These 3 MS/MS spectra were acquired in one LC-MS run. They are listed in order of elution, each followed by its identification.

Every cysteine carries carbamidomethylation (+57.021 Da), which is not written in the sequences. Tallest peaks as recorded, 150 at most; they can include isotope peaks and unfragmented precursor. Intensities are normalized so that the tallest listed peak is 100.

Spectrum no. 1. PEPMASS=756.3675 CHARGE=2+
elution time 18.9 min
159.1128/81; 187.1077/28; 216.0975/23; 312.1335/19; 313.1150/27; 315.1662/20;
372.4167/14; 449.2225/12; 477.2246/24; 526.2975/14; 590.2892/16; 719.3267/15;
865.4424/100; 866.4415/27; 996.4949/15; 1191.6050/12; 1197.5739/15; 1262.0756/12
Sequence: SVQSNMPANGHLEK
Estimated probability: 0.90
Ions assigned:
y8	865.44
a2	159.11
b2	187.11
y8 iso1	866.44
QS internal	216.10
b3	315.17
y11-H2O 2+	590.29
y9	996.49
y11	1197.57
y4	526.30

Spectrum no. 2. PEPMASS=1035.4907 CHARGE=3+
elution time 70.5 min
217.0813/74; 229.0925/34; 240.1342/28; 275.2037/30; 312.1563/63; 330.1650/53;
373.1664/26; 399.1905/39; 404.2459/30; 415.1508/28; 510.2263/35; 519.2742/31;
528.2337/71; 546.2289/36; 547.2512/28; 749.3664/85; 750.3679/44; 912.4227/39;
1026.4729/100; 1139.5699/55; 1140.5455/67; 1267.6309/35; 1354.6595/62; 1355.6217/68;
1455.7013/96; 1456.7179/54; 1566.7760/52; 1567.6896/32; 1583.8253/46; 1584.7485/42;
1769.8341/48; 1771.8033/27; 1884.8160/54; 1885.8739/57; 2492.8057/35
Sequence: LSESELYNNAVDSVQTSQLNYTEDEKK
Estimated probability: 0.90
Ions assigned:
y8	1026.47
y12	1455.70
y6	749.37
SE internal	217.08
b5-H2O	528.23
b3-H2O	312.16
y11	1354.66
y9	1139.57
b3	330.17
y15	1769.83
y6 iso1	750.37
b4-H2O	399.19
y7	912.42
b5	546.23
y10	1267.63
NN internal	229.09
y4	519.27
y3	404.25
y2	275.20

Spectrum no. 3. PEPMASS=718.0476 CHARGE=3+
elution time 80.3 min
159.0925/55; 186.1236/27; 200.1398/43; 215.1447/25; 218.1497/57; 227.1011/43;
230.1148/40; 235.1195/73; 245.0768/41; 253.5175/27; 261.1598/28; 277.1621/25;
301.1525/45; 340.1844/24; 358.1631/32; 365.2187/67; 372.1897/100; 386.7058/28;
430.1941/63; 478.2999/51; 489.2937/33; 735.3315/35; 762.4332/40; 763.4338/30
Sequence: GKEDPHAWLNLENGIIFAK
Estimated probability: 0.90
Ions assigned:
y3	365.22
b4	430.19
y2	218.15
W immonium	159.09
y4	478.30
y2-H2O	200.14
b7	735.33
b2	186.12

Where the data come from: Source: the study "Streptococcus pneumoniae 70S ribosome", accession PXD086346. The sample was sourced from Streptococcus pneumoniae TIGR4. The study checks for ribosomal protein bL27 and its N-terminal processing in purified 70S ribosomes of Streptococcus pneumoniae. Ribosomes from wild-type TIGR4 are compared with those from a TIGR4 mutant lacking the Prp protease, one run each. Experimental condition: strain: TIGR4; material: purified 70S ribosome; genotype: wild type; extract: in-gel trypsin digest, three gel slices. The peptides come from proteins digested with trypsin. Measurements were performed with Q Exactive HF as the instrument.